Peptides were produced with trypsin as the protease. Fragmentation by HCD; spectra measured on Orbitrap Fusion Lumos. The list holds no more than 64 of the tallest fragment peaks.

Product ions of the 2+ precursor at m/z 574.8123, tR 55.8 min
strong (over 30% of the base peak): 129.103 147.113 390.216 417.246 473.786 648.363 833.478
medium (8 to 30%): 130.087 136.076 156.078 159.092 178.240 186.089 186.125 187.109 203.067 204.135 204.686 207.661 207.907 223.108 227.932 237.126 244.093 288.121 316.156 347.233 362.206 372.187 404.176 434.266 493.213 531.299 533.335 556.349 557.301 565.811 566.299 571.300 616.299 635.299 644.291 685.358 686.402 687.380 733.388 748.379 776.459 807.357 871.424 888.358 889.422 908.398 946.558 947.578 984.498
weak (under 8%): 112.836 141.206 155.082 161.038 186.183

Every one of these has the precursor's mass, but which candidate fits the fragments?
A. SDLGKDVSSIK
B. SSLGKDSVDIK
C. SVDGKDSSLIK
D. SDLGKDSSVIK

Pick A, SDLGKDVSSIK. The b and y ions that match come to 15 for A, 3 for B, 4 for C and 13 for D.

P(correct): 0.99
Assigned peaks: [(129.10, "y(1)-H2O"), (130.09, "y(1)-NH3"), (147.11, "y(1)"), (186.13, "internal-GK"), (187.11, "internal-VS"), (203.07, "b(2)"), (316.16, "b(3)"), (347.23, "y(3)"), (417.25, "y(8)++"), (434.27, "y(4)"), (473.79, "y(9)++"), (531.30, "y(10)++"), (533.34, "y(5)"), (565.81, "precursor-H2O++"), (566.30, "precursor-NH3++"), (616.30, "b(6)"), (648.36, "y(6)"), (776.46, "y(7)"), (833.48, "y(8)"), (871.42, "b(9)-H2O"), (889.42, "b(9)"), (946.56, "y(9)"), (984.50, "b(10)-H2O")]